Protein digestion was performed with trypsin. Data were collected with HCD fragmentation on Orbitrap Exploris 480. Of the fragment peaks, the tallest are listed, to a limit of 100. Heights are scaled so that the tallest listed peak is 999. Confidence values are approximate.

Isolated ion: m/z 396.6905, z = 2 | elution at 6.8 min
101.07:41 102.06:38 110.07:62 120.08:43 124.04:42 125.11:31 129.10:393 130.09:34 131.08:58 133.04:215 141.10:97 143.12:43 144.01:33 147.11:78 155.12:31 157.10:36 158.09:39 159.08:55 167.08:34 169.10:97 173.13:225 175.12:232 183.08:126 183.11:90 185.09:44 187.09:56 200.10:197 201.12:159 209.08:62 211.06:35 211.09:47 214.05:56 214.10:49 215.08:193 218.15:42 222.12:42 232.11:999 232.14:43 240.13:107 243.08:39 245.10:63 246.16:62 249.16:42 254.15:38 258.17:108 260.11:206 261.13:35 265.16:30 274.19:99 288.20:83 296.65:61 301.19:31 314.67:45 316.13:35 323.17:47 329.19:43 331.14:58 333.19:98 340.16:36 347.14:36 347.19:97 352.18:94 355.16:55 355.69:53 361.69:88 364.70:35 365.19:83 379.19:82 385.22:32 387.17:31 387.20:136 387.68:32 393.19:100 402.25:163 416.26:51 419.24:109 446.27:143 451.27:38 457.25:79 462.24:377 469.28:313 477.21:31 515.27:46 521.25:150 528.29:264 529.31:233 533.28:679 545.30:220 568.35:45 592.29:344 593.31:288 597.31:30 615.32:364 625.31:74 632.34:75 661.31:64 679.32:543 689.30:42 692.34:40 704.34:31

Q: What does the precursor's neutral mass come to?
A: Neutral mass: 791.366 Da; formula: (m/z − 1.00728) × 2.

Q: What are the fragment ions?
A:
- y1 +K, 147.11
- y2 +A, 218.15
- y3 +M[+15.9949], 365.19
- y4 +P, 462.24
- y5 +A, 533.28
- y6 +V, 632.34
- b2 +C[+57.0215]V, 260.11
- b3 +A, 331.14
- y1-H2O, 129.10
- y1-NH3, 130.09
- y2-NH3, 201.12
- y3-CH4SO, 301.19
- y5-CH4SO, 469.28
- y6-CH4SO, 568.35
- y6-NH3, 615.32
- a1, 133.04
- a2, 232.11
- prec-H2O^2, 387.68
- internal-APM[+15.9949], 316.13
- internal-APM[+15.9949]A, 387.17

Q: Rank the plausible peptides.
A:
1. C[+57.0215]VAPM[+15.9949]AK (99%)

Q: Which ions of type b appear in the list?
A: b2 and b3.

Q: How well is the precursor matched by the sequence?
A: The error is -0.7 ppm, given a calculated m/z of 396.6908.

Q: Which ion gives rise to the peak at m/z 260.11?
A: The m/z 260.11 peak is b2, meaning the first 2 residues (CV), charge 1+.